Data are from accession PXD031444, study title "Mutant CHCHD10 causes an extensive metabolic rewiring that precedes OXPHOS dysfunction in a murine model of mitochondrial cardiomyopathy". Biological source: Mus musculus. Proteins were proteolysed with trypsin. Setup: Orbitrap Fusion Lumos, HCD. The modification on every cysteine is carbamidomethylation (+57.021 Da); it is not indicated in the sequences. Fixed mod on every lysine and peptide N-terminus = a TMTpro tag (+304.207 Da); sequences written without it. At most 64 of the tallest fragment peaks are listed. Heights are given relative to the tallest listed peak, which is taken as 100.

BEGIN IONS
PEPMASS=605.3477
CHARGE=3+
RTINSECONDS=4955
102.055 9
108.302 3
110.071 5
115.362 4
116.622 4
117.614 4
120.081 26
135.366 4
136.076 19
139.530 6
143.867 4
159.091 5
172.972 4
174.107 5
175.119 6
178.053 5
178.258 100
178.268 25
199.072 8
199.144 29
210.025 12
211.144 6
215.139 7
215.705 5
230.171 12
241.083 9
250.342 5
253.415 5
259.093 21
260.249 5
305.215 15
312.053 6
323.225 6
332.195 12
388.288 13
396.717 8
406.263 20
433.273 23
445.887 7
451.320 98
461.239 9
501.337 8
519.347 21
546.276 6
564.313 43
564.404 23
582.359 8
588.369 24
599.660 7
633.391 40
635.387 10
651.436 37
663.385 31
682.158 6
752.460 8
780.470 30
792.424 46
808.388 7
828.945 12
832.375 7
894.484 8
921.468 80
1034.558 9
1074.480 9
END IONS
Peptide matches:
#1 QMVEEIESLK, probability 99%
Chemical formula: C67[13C]14H138N14[15N]4O25S
Cleavages seen: 9 of 9
Explained peaks: 451.32 is y_1; 564.40 is y_2; 651.44 is y_3; 433.27 is b_1; 564.31 is b_2; 663.39 is b_3; 792.42 is b_4; 921.47 is b_5; 1034.56 is b_6; 635.39 is a_3; 241.08 is EE-H2O internal; 259.09 is EE internal; 102.06 is imm(E); 305.22 is whole tag